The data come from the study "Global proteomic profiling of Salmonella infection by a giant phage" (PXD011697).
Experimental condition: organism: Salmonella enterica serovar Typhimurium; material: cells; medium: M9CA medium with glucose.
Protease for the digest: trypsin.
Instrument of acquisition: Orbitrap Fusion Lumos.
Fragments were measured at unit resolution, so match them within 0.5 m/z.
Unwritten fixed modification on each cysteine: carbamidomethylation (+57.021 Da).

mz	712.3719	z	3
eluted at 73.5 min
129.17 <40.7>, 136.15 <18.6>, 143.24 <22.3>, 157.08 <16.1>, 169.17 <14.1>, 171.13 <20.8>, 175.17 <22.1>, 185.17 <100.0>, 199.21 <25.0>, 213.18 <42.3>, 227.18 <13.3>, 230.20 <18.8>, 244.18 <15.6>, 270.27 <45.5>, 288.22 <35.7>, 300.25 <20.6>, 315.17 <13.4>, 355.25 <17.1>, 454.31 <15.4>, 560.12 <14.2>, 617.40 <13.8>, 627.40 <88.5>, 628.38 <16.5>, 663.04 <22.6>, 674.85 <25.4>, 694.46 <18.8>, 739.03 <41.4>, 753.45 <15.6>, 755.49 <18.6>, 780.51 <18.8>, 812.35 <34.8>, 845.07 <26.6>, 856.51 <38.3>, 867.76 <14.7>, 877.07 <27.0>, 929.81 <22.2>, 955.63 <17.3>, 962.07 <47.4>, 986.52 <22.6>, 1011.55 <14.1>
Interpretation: IVGLEM[Oxidation]GADDYVTKPLELR, probability 99%
Molecular formula: C94H155N23O31S | Precursor mass error: -1.9 ppm | Share of listed intensity explained: 65% | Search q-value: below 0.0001 | Observed mass: 2134.094 Da | Order not fixed by the main ion series: G7-D9, P15-E17
Annotation:
129.17 <40.7> "unknown", 136.15 <18.6> "immonium Y", 143.24 <22.3> "unknown", 157.08 <16.1> "y1-H2O", 169.17 <14.1> "unknown", 171.13 <20.8> "unknown", 175.17 <22.1> "y1", 185.17 <100.0> "a2", 199.21 <25.0> "unknown", 213.18 <42.3> "b2", 227.18 <13.3> "unknown", 230.20 <18.8> "unknown", 244.18 <15.6> "unknown", 270.27 <45.5> "b3", 288.22 <35.7> "y2", 300.25 <20.6> "unknown", 315.17 <13.4> "unknown", 355.25 <17.1> "a4", 454.31 <15.4> "unknown", 560.12 <14.2> "y9²⁺", 617.40 <13.8> "y10²⁺", 627.40 <88.5> "y5", 628.38 <16.5> "y5 isotope", 663.04 <22.6> "unknown", 674.85 <25.4> "y11²⁺ or y18³⁺", 694.46 <18.8> "unknown", 739.03 <41.4> "y13²⁺", 753.45 <15.6> "unknown", 755.49 <18.6> "y6", 780.51 <18.8> "unknown", 812.35 <34.8> "y14²⁺", 845.07 <26.6> "unknown", 856.51 <38.3> "y7", 867.76 <14.7> "unknown", 877.07 <27.0> "y15²⁺", 929.81 <22.2> "unknown", 955.63 <17.3> "y8", 962.07 <47.4> "y17²⁺", 986.52 <22.6> "unknown", 1011.55 <14.1> "y18²⁺"